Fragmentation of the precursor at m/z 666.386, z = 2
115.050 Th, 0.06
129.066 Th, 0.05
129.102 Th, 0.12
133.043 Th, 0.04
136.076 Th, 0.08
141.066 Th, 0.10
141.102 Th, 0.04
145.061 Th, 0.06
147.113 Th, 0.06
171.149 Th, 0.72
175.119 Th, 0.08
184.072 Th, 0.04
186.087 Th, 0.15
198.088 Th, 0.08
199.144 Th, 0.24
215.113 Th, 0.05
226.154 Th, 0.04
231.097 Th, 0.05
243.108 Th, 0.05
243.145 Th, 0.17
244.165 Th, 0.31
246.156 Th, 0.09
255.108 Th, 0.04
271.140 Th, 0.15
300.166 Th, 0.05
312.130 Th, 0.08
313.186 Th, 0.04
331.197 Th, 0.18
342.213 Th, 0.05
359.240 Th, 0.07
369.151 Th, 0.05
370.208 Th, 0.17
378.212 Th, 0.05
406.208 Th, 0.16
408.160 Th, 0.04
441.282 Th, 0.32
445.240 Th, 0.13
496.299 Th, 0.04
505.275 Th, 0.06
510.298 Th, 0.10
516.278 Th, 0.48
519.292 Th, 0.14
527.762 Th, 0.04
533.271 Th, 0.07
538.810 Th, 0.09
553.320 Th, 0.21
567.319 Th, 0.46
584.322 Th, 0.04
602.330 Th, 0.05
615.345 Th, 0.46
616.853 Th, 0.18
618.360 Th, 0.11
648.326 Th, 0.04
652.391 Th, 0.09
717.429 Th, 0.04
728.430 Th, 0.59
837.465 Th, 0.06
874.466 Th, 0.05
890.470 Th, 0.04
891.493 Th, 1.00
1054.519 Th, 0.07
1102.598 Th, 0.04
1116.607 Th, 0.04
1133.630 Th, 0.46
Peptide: VVK[GG]YLVANSPK
Estimated probability: 0.99
Molecular formula: C61H102N16O17
Backbone bonds with an ion: 10 of 10
Neutral mass: 1330.757 Da
Order not fixed by the main ion series: none
Fragment ions: 129.10 is y1-H2O, 136.08 is imm Y, 147.11 is y1, 171.15 is a2, 186.09 is AN internal, 199.14 is b2, 226.15 is y2-H2O, 244.17 is y2, 313.19 is y3-H2O, 331.20 is y3, 342.21 is VK[GG] internal, 378.21 is K[GG]Y-CO internal, 406.21 is K[GG]Y internal, 441.28 is b3, 445.24 is y4, 505.28 is VK[GG]Y internal, 516.28 is y5, 519.29 is K[GG]YL internal, 567.32 is y9²⁺, 615.35 is y6, 616.85 is y10²⁺, 618.36 is VK[GG]YL internal, 717.43 is b5, 728.43 is y7, 874.47 is y8-NH3, 891.49 is y8, 1116.61 is y9-NH3, 1133.63 is y9

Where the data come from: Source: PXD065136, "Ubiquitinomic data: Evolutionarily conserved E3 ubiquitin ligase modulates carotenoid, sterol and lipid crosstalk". Sample origin: Phaffia rhodozyma. Sample conditions: strain: CBS 6938; material: cells; time: 12 h culture; extract: K-ε-GG ubiquitin remnant peptide enrichment. The proteins were cleaved with trypsin. Fragment spectra were generated by HCD and measured on Q Exactive HF-X.